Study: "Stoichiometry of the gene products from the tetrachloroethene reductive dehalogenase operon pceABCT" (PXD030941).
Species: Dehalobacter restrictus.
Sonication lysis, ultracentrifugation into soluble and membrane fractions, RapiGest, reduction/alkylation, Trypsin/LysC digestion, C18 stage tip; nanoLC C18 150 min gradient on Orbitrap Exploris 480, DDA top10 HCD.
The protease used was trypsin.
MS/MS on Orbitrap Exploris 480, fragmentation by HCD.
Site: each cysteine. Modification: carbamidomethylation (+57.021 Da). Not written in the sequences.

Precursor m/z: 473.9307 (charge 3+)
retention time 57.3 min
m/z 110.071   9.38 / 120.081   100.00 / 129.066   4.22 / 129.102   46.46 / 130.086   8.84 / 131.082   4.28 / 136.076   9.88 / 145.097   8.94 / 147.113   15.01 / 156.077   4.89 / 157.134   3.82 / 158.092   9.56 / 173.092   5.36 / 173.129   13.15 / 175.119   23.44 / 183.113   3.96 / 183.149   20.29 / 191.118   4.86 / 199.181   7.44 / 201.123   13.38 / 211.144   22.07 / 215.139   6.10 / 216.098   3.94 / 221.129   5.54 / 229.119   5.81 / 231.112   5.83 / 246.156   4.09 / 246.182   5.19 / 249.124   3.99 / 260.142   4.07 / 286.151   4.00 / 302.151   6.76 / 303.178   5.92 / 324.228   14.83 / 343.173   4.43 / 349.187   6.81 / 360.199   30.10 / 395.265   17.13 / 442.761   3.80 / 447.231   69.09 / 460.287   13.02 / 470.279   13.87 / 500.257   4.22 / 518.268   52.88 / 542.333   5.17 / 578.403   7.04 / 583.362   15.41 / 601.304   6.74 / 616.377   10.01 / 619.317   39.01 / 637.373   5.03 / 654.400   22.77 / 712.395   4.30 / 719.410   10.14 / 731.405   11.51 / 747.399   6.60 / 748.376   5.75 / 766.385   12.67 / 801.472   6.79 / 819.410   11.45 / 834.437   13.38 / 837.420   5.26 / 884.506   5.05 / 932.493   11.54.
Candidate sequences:
- KMPIIAFTASGGAR | confident, 99%
PTMs: none
Chemical formula: C63H106N18O17S
Monoisotopic mass: 1418.7704 Da
Precursor error: -0.1 ppm
Source protein: Acetyl-coenzyme A carboxylase carboxyl transferase subunit beta (accD, A0A857DL89)
Location: 171-184
Protein's organism: Dehalobacter restrictus
Order not fixed by the main ion series: K1-M2, P3-I4
Assignments: 120.081 (Imm-F), 129.066 (GA internal), 145.097 (TA-CO internal), 158.092 (y1-NH3+), 173.092 (TA internal), 175.119 (y1+), 183.149 (PI-CO internal), 211.144 (PI internal), 216.098 (ASG internal), 221.129 (FT-CO internal), 231.112 (FT-H2O internal), 246.156 (y2+), 249.124 (FT internal), 260.142 (b2+), 286.151 (y3-NH3+), 303.178 (y3+), 324.228 (PII internal), 343.173 (y4-NH3+), 360.199 (y4+), 395.265 (PIIA internal), 442.761 (b8-H2O++), 447.231 (y5+), 470.279 (b4+), 500.257 (y6-H2O+), 518.268 (y6+), 542.333 (PIIAF internal), 583.362 (b5+), 601.304 (y7-H2O+), 619.317 (y7+), 637.373 (b6-NH3+), 654.400 (b6+), 748.376 (y8-H2O+), 766.385 (y8+), 801.472 (b7+), 819.410 (y9-H2O+), 837.420 (y9+), 884.506 (b8-H2O+), 932.493 (y10-H2O+)